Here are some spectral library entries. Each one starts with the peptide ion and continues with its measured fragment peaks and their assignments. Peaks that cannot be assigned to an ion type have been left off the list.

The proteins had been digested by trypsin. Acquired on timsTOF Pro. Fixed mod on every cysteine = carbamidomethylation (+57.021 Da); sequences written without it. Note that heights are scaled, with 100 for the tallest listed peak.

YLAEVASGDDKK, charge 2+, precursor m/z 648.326
1132.582,17 = y11 / 1019.500,100 = y10 / 1001.485,11 = y10-H2O / 948.465,23 = y9 / 930.459,5 = y9-H2O / 819.417,67 = y8 / 720.348,94 = y7 / 702.333,4 = y7-H2O / 631.303,10 = y6-H2O / 576.305,7 = b5 /
562.283,32 = y5 / 548.311,12 = a5 / 510.253,12 = y10 2+ / 505.259,6 = y4 / 477.229,11 = b4 / 466.231,3 = y9-NH3 2+ / 449.241,6 = a4 / 413.238,8 = internal LAEV / 390.238,11 = y3 / 375.114,5 = internal SGDD /
371.194,3 = internal AEVA / 348.193,30 = b3 / 314.172,6 = internal LAE / 300.156,7 = internal AEV / 277.155,57 = b2 / 275.208,16 = y2 / 249.163,60 = a2
Estimated confidence: 0.99